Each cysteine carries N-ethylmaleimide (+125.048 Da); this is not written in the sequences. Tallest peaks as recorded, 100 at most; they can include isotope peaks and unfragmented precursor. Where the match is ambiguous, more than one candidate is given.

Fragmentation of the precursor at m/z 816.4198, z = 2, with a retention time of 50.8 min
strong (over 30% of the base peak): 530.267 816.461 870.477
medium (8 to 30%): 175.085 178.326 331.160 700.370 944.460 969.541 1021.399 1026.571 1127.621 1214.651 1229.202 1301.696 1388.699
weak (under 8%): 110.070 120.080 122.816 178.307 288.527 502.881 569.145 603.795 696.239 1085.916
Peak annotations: {"331.160": "b4", "530.267": "y5", "700.370": "y7", "870.477": "y9", "969.541": "y10", "1026.571": "y11", "1127.621": "y12", "1214.651": "y13", "1301.696": "y14", "1388.699": "y15"}
Assignment: GSVSSSTGVGLGIPGSNR
Confidence in the match: 0.99
Competing matches: n/a
Modified residues: none; Calculated mass: 1630.8275 Da; Precursor error: -1.5 ppm; Share of listed intensity explained: 66%; Residues the ladder does not order: G1-V3, G10-L11, G12-I13, P14-R18

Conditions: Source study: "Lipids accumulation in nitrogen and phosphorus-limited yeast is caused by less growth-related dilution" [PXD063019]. Species in the dataset: Yarrowia lipolytica and Rhodotorula toruloides. Sample conditions: strain: IFO0880; material: cells; method: label-free data-dependent acquisition, Orbitrap Fusion Lumos. Cleavage enzyme: trypsin. The data were collected using HCD fragmentation.